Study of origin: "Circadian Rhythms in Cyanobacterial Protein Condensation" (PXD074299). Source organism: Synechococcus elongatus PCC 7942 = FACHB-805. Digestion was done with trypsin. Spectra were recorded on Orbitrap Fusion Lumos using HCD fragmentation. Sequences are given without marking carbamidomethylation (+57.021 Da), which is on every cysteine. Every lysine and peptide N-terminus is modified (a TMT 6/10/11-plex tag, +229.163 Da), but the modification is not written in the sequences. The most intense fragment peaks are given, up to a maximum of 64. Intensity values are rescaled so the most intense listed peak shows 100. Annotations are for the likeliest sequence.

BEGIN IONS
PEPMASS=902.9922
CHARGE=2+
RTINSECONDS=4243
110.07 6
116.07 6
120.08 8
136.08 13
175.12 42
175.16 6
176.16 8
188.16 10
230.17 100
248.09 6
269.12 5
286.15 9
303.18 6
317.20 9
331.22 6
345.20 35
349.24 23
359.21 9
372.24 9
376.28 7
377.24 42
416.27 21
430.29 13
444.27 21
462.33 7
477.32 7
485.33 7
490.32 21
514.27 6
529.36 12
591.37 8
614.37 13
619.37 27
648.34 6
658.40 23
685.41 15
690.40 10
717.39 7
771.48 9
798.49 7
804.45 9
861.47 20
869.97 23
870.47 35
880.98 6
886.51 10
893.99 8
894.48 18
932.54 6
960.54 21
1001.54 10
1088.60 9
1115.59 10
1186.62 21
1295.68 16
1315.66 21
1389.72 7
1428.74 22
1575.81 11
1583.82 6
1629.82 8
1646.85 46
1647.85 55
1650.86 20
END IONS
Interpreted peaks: [(175.12, "y1"), (303.18, "y2"), (717.39, "y6"), (1001.54, "y9"), (1115.59, "y10"), (1186.62, "y11"), (1315.66, "y12"), (1428.74, "y13"), (377.24, "b1"), (490.32, "b2"), (619.37, "b3"), (690.40, "b4"), (804.45, "b5"), (861.47, "b6"), (960.54, "b7"), (1088.60, "b8"), (1389.72, "b11"), (286.15, "y2-NH3"), (349.24, "a1"), (462.33, "a2"), (591.37, "a3"), (932.54, "a7"), (893.99, "prec-H2O^2+"), (894.48, "prec-NH3^2+"), (120.08, "F immonium"), (230.17, "intact tag")]
Best candidate: FLEANGVQATEIQR [99%]
Mods: only the fixed ones
Monoisotopic mass: 1803.9682 Da
Mass error: +0.9 ppm
Share of listed intensity explained: 48%
Cleavages seen: 11 of 13
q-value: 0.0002
Protein's organism: Synechococcus elongatus
Measured neutral mass: 1803.970 Da
Order not shown by the fragments: A9-E11